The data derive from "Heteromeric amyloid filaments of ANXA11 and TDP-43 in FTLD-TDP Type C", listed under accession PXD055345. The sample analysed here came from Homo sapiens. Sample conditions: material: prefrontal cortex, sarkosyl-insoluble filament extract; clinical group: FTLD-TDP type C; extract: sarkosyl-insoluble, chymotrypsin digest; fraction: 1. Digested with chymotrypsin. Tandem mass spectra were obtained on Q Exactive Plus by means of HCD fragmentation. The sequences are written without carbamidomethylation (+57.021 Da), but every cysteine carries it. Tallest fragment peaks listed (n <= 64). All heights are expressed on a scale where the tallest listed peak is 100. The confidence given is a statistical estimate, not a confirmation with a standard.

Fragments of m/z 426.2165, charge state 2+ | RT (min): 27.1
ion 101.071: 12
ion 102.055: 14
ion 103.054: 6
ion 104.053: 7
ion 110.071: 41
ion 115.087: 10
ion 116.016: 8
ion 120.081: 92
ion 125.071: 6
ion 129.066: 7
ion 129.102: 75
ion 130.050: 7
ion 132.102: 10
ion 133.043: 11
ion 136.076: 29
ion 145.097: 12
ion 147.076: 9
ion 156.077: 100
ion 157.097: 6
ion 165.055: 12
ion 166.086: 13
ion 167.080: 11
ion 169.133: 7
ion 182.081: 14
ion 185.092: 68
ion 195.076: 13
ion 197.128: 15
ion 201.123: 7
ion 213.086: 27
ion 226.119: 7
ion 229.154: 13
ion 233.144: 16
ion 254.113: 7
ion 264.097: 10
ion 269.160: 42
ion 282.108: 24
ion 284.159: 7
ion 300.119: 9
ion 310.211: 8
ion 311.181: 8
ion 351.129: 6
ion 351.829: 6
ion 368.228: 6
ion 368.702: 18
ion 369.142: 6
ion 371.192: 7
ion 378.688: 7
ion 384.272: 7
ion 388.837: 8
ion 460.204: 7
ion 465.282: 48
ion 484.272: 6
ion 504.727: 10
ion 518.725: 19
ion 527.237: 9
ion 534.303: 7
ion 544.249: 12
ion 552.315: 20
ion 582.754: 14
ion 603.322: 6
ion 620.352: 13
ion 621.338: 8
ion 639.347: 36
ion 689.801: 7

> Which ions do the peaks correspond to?
156.077 is y1; 269.160 is y2; 368.228 is y3; 465.282 is y4; 233.144 is y4^2; 552.315 is y5; 639.347 is y6; 368.702 is y7^2; 213.086 is b2; 300.119 is b3; 534.303 is y5-18; 621.338 is y6-18; 195.076 is b2-18; 282.108 is b3-18; 369.142 is b4-18; 185.092 is a2; 169.133 is internal PV-28; 197.128 is internal PV; 284.159 is internal SPV; 310.211 is internal PVL; 371.192 is internal SSPV; 110.071 is imm H

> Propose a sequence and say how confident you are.
#1 DPSSPVLH, probability 0.99

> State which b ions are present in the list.
b2 and b3.

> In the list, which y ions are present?
y1, y2, y3, y4, y5, y6 and y7.

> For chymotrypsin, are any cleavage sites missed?
1 found, after L7.